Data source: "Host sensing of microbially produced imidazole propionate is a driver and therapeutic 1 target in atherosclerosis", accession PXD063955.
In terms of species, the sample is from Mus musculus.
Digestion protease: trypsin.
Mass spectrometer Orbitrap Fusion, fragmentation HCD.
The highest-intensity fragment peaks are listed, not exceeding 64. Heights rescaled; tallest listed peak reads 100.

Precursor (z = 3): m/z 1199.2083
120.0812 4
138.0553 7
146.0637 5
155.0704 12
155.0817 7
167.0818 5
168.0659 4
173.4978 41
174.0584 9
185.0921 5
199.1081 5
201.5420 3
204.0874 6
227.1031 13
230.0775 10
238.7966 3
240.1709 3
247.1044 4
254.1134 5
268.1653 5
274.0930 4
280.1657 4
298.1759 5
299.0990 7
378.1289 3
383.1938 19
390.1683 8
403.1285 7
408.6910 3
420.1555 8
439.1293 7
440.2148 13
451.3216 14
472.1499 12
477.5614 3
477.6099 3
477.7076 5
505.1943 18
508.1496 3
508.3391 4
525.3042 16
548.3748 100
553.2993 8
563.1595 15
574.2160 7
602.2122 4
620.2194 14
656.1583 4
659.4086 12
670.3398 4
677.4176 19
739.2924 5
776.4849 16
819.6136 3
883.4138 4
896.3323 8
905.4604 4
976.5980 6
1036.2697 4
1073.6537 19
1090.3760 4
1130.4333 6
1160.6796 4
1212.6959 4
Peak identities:
451.32 → y1 +K[TMTpro]
548.37 → y2 +P
677.42 → y3 +E
776.48 → y4 +V
976.60 → y6 +SI
1073.65 → y7 +P
1160.68 → y8 +S
174.06 → b1 +[Acetyl]-M
403.13 → b3 +DN
563.16 → b4 +C[Carbamidomethyl]
659.41 → y3-H2O
146.06 → a1
268.17 → internal PGL
280.17 → internal PSI-H2O
298.18 → internal PSI
378.13 → internal DDF
383.19 → internal DPGL
390.17 → internal PEY
439.13 → internal C[Carbamidomethyl]YD
440.21 → internal PGLDG
505.19 → internal PEYD
553.30 → internal PGLDGI
620.22 → internal PEYDD
120.08 → Imm-F
Likeliest peptide: [Acetyl]-MDNC[Carbamidomethyl]YDPGLDGIPEYDDFEFSPSIVEPK[TMTpro]
Match probability: 0.90
Alternative assignments: none close
Mods: acetylation on the N-terminus, carbamidomethylation on C4 and a TMTpro tag on K28
Elemental formula: C154[13C]7H232N32[15N]2O55S2
Calculated monoisotopic mass: 3594.6019 Da
Precursor error: +0.3 ppm
Explained intensity: 56%
Observed mass: 3594.603 Da
Residues the ladder does not order: D2-N3, Y5-F20, S23-I24